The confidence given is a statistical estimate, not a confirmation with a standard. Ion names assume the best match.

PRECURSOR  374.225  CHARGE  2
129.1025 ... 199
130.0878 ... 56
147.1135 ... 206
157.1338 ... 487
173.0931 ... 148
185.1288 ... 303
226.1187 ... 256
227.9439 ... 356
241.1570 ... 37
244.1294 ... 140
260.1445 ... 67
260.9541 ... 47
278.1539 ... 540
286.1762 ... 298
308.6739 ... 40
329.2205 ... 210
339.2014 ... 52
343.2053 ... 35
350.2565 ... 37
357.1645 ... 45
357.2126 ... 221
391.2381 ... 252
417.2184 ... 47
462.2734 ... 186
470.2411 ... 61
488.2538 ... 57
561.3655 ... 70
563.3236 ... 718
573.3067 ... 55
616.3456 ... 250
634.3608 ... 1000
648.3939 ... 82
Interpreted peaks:
147.1135 y1 +K
278.1539 y2 +M
391.2381 y3 +I
462.2734 y4 +A
563.3236 y5 +T
634.3608 y6 +A
185.1288 b2 +IA
286.1762 b3 +T
357.2126 b4 +A
129.1025 y1-H2O
130.0878 y1-NH3
260.1445 y2-H2O
616.3456 y6-H2O
339.2014 b4-H2O
157.1338 a2
329.2205 a4
173.0931 int AT
226.1187 int ATA-H2O
244.1294 int ATA
417.2184 int TAIM
Assignment: IATAIMK (confidence 99%)
Chemical formula: C33H62N8O9S
Cleavages seen: 6 of 6
Observed mass: 746.435 Da
Order not shown by the fragments: none

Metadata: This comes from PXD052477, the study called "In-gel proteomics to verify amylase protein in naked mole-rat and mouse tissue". Species in the dataset: Mus musculus and Heterocephalus glaber. The digest was prepared with trypsin. The fragmentation method was HCD, and the measurements were made on Orbitrap Exploris 480.